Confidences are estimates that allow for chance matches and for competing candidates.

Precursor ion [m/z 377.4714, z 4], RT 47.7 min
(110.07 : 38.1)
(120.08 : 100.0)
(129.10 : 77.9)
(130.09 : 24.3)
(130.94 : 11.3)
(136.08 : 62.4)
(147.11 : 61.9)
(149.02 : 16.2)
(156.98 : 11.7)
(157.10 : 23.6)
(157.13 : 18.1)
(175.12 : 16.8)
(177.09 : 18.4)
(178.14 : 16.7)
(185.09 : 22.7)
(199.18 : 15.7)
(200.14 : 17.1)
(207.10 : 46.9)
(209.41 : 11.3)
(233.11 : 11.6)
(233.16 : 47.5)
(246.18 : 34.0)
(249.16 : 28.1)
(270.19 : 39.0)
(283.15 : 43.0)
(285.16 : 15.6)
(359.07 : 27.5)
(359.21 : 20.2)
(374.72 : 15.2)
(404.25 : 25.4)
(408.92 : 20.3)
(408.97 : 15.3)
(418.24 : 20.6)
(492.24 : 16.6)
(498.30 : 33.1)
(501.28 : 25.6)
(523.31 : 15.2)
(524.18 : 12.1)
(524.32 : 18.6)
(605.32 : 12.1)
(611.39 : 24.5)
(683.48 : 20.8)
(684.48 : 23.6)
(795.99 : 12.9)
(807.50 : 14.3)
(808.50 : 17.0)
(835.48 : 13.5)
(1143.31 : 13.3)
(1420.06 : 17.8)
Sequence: RLIDLHSPSEIVK (secure, 99%)
Chemical formula: C67H115N19O20
Calculated mass: 1505.8566 Da
Matched intensity: 32%
Bonds covered: 7 of 12
Organism: Mus musculus
Precursor neutral mass: 1505.856 Da
Stretches of unproven order: R1-L2, I3-D4, P8-I11
Peak labels:
(110.07 : 38.1) imm(H)
(120.08 : 100.0) ?
(129.10 : 77.9) y1-H2O+
(130.09 : 24.3) y1-NH3+
(130.94 : 11.3) ?
(136.08 : 62.4) ?
(147.11 : 61.9) y1+
(149.02 : 16.2) ?
(156.98 : 11.7) ?
(157.10 : 23.6) ?
(157.13 : 18.1) ?
(175.12 : 16.8) ?
(177.09 : 18.4) ?
(178.14 : 16.7) ?
(185.09 : 22.7) ?
(199.18 : 15.7) ?
(200.14 : 17.1) ?
(207.10 : 46.9) ?
(209.41 : 11.3) ?
(233.11 : 11.6) ?
(233.16 : 47.5) ?
(246.18 : 34.0) y2+
(249.16 : 28.1) ?
(270.19 : 39.0) b2+
(283.15 : 43.0) ?
(285.16 : 15.6) ?
(359.07 : 27.5) ?
(359.21 : 20.2) ?
(374.72 : 15.2) b6++
(404.25 : 25.4) ?
(408.92 : 20.3) ?
(408.97 : 15.3) ?
(418.24 : 20.6) b7++
(492.24 : 16.6) ?
(498.30 : 33.1) b4+
(501.28 : 25.6) b9-H2O++
(523.31 : 15.2) ?
(524.18 : 12.1) ?
(524.32 : 18.6) ?
(605.32 : 12.1) ?
(611.39 : 24.5) b5+
(683.48 : 20.8) ?
(684.48 : 23.6) ?
(795.99 : 12.9) ?
(807.50 : 14.3) ?
(808.50 : 17.0) ?
(835.48 : 13.5) b7+
(1143.31 : 13.3) ?
(1420.06 : 17.8) ?

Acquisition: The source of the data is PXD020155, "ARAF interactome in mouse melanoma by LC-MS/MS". This sample is of Mus musculus origin. NP40 lysis; anti-ARAF immunoprecipitation with protein-A magnetic beads; on-bead trypsin/LysC digestion; C18 StageTip desalting; nanoLC on a 50 cm C18 column; Q Exactive HF-X, data-dependent top-20 HCD, label-free. Experimental condition: strain: NRAS-mutated mouse melanoma cells; material: cultured melanoma cells; medium: HAM F-12 with 10% fetal bovine serum; extract: anti-ARAF immunoprecipitation, on-bead tryptic digest. The digesting enzyme was trypsin. Fragmentation was carried out by HCD, with Q Exactive HF-X as the instrument.